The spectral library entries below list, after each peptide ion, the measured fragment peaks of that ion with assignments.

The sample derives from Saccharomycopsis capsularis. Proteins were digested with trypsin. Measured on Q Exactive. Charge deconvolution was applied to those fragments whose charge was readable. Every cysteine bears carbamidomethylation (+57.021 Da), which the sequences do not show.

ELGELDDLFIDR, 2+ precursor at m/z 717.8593
* peak(102.055, 32) [a1+]
* peak(110.072, 1)
* peak(112.087, 2) [R-NH3 immonium]
* peak(116.071, 3)
* peak(120.081, 11) [F immonium]
* peak(129.066, 5)
* peak(129.103, 2)
* peak(130.050, 5)
* peak(136.075, 9)
* peak(141.065, 9)
* peak(141.103, 1)
* peak(147.113, 1)
* peak(152.108, 2)
* peak(158.092, 5) [y1-NH3+]
* peak(159.076, 11) [int GE-CO]
* peak(170.044, 15)
* peak(170.118, 4)
* peak(171.113, 3) [int LG]
* peak(175.119, 51) [y1+]
* peak(183.113, 3)
* peak(183.149, 4)
* peak(186.087, 2)
* peak(187.071, 95) [int GE]
* peak(187.108, 1)
* peak(197.128, 33)
* peak(199.107, 1)
* peak(199.180, 1)
* peak(200.138, 5)
* peak(201.124, 3) [int LD-CO]
* peak(205.082, 1)
* peak(211.144, 2)
* peak(215.139, 100) [a2+]
* peak(216.123, 1)
* peak(225.123, 40) [b2-H2O+]
* peak(227.103, 2)
* peak(228.135, 2)
* peak(229.119, 4) [int LD]
* peak(232.140, 6)
* peak(233.165, 4) [int LF-CO]
* peak(243.134, 20) [b2+]
* peak(244.980, 2)
* peak(246.980, 3)
* peak(254.149, 13)
* peak(261.160, 4) [int LF]
* peak(273.119, 5) [y2-NH3+]
* peak(282.144, 7) [b3-H2O+]
* peak(290.145, 18) [y2+]
* peak(300.155, 23) [b3+]
* peak(331.218, 6)
* peak(340.150, 1)
* peak(344.145, 11) [int LDD]
* peak(358.214, 1)
* peak(369.176, 2)
* peak(376.187, 4) [int DLF]
* peak(383.192, 6)
* peak(386.203, 3) [y3-NH3+]
* peak(397.172, 3)
* peak(403.229, 21) [y3+]
* peak(409.021, 2)
* peak(411.185, 15) [b4-H2O+]
* peak(415.186, 3)
* peak(429.197, 3) [b4+]
* peak(432.219, 6)
* peak(455.180, 2)
* peak(478.268, 3)
* peak(491.214, 2) [int DDLF]
* peak(512.197, 1)
* peak(524.271, 3) [b5-H2O+]
* peak(533.270, 2) [y4-NH3+]
* peak(550.298, 38) [y4+]
* peak(561.261, 6)
* peak(589.746, 1)
* peak(604.815, 1)
* peak(609.756, 2)
* peak(619.254, 1)
* peak(663.380, 47) [y5+]
* peak(668.294, 2)
* peak(674.343, 9)
* peak(726.344, 2)
* peak(738.330, 2)
* peak(754.321, 3) [b7-H2O+]
* peak(778.408, 41) [y6+]
* peak(787.430, 8)
* peak(875.427, 2) [y7-H2O+]
* peak(876.409, 2) [y7-NH3+]
* peak(893.433, 69) [y7+]
* peak(949.358, 13)
* peak(998.485, 4)
* peak(1006.516, 41) [y8+]
* peak(1016.501, 1)
* peak(1135.565, 5) [y9+]
* peak(1136.542, 2)
* peak(1192.580, 41) [y10+]
* peak(1235.521, 5)
* peak(1245.503, 4)
* peak(1263.512, 2)
* peak(1303.675, 7)
* peak(1789.848, 5)
Confidence: almost certain

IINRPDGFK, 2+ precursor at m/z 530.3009
* peak(102.055, 7)
* peak(110.071, 29)
* peak(112.087, 2) [R-NH3 immonium]
* peak(112.112, 9)
* peak(116.070, 26)
* peak(120.081, 39) [F immonium]
* peak(126.055, 2)
* peak(129.066, 5)
* peak(129.102, 87) [y1-H2O+]
* peak(130.065, 5)
* peak(130.086, 71) [y1-NH3+]
* peak(136.075, 32)
* peak(141.101, 6)
* peak(143.081, 18)
* peak(143.117, 8)
* peak(145.060, 7)
* peak(147.112, 77) [y1+]
* peak(155.081, 5)
* peak(159.091, 22)
* peak(161.092, 53)
* peak(169.096, 7)
* peak(171.076, 19)
* peak(173.128, 10)
* peak(175.118, 8)
* peak(177.102, 3)
* peak(186.087, 2)
* peak(186.124, 10)
* peak(187.087, 5)
* peak(187.106, 5)
* peak(189.086, 37)
* peak(195.088, 3)
* peak(199.144, 19)
* peak(199.180, 73) [a2+]
* peak(201.123, 6)
* peak(212.103, 3)
* peak(217.081, 7)
* peak(223.154, 4)
* peak(226.119, 2)
* peak(227.139, 8)
* peak(227.175, 10) [b2+]
* peak(230.150, 5)
* peak(240.135, 6)
* peak(247.111, 12)
* peak(248.159, 20)
* peak(254.124, 11)
* peak(256.091, 7)
* peak(271.151, 8)
* peak(274.104, 7)
* peak(282.180, 7)
* peak(286.139, 5)
* peak(294.181, 7) [y2+]
* peak(304.130, 5)
* peak(313.186, 4)
* peak(350.144, 4)
* peak(351.203, 36) [y3+]
* peak(384.234, 4) [int INR]
* peak(398.277, 2)
* peak(404.245, 3)
* peak(409.172, 4)
* peak(417.176, 20) [int PDGF]
* peak(434.238, 18)
* peak(437.166, 3)
* peak(443.249, 4)
* peak(458.242, 3)
* peak(466.207, 3)
* peak(483.231, 11) [int NRPD]
* peak(497.319, 9) [b4+]
* peak(545.272, 9) [y5-H2O+]
* peak(558.267, 2)
* peak(563.279, 6) [y5+]
* peak(596.307, 10)
* peak(618.806, 2)
* peak(637.413, 4)
* peak(654.323, 31)
* peak(659.322, 3)
* peak(673.846, 4)
* peak(682.853, 9)
* peak(692.371, 3) [b6-NH3+]
* peak(705.326, 8)
* peak(709.394, 50) [b6+]
* peak(719.379, 4) [y6+]
* peak(765.347, 3)
* peak(766.417, 31) [b7+]
* peak(783.365, 7)
* peak(815.414, 4) [y7-H2O+]
* peak(816.404, 8) [y7-NH3+]
* peak(817.395, 5)
* peak(818.412, 5)
* peak(833.423, 60) [y7+]
* peak(870.394, 22)
* peak(885.489, 30) [a8+]
* peak(913.475, 24) [b8+]
* peak(928.498, 3) [y8-H2O+]
* peak(929.470, 5) [y8-NH3+]
* peak(931.491, 6)
* peak(946.509, 44) [y8+]
* peak(947.495, 11)
* peak(1041.574, 11)
* peak(1059.593, 100) [parent+]
* peak(1082.514, 3)
Confidence: almost certain

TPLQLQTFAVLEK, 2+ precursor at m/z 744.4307
* peak(101.071, 20) [Q immonium]
* peak(102.055, 11) [E immonium]
* peak(103.055, 8)
* peak(110.071, 51)
* peak(120.081, 89) [F immonium]
* peak(127.087, 5)
* peak(129.066, 10)
* peak(129.102, 59) [y1-H2O+]
* peak(130.065, 9)
* peak(130.086, 27) [y1-NH3+]
* peak(131.118, 8)
* peak(132.081, 7)
* peak(136.075, 100)
* peak(141.102, 8)
* peak(143.118, 10)
* peak(147.113, 50) [y1+]
* peak(157.133, 9)
* peak(158.091, 7)
* peak(159.091, 48)
* peak(167.056, 4)
* peak(169.097, 9)
* peak(171.112, 47) [a2+]
* peak(173.129, 11)
* peak(175.119, 23)
* peak(177.102, 6)
* peak(181.097, 4) [b2-H2O+]
* peak(183.149, 39)
* peak(185.127, 7)
* peak(185.164, 5)
* peak(186.125, 7)
* peak(187.086, 15)
* peak(187.106, 8)
* peak(187.144, 14)
* peak(195.075, 7)
* peak(197.128, 10)
* peak(199.107, 28) [b2+]
* peak(200.139, 6)
* peak(201.123, 10)
* peak(204.135, 10)
* peak(205.099, 5)
* peak(211.144, 21)
* peak(212.102, 25)
* peak(213.087, 10)
* peak(215.138, 4)
* peak(221.075, 10)
* peak(225.123, 6)
* peak(228.133, 11)
* peak(230.113, 18)
* peak(233.164, 10)
* peak(240.097, 21)
* peak(240.134, 7)
* peak(241.080, 6)
* peak(242.150, 19)
* peak(249.097, 7)
* peak(249.121, 4)
* peak(249.160, 12)
* peak(258.108, 13)
* peak(258.144, 15) [y2-H2O+]
* peak(276.154, 19) [y2+]
* peak(294.181, 10) [b3-H2O+]
* peak(299.060, 13)
* peak(301.059, 9)
* peak(312.191, 18) [b3+]
* peak(318.178, 4) [int FAV]
* peak(326.171, 5)
* peak(329.216, 4)
* peak(339.201, 15) [int PLQ]
* peak(342.154, 7)
* peak(389.239, 18) [y3+]
* peak(426.212, 5)
* peak(427.159, 26)
* peak(440.247, 10) [b4+]
* peak(443.235, 28)
* peak(482.227, 4)
* peak(488.305, 5) [y4+]
* peak(529.273, 4)
* peak(538.255, 4)
* peak(540.249, 5)
* peak(557.274, 24)
* peak(559.338, 6) [y5+]
* peak(583.272, 8)
* peak(670.358, 9)
* peak(672.330, 7)
* peak(695.880, 4)
* peak(735.354, 20)
* peak(767.379, 4)
* peak(784.404, 44)
* peak(807.455, 8) [y7+]
* peak(897.479, 33)
* peak(911.479, 6) [b8-H2O+]
* peak(912.471, 5) [b8-NH3+]
* peak(918.489, 10) [y8-NH3+]
* peak(935.505, 10) [y8+]
* peak(1000.524, 6) [b9+]
* peak(1018.199, 4)
* peak(1044.539, 15)
* peak(1048.590, 16) [y9+]
* peak(1159.611, 7) [y10-NH3+]
* peak(1176.629, 9)
* peak(1230.614, 14)
Confidence: highly likely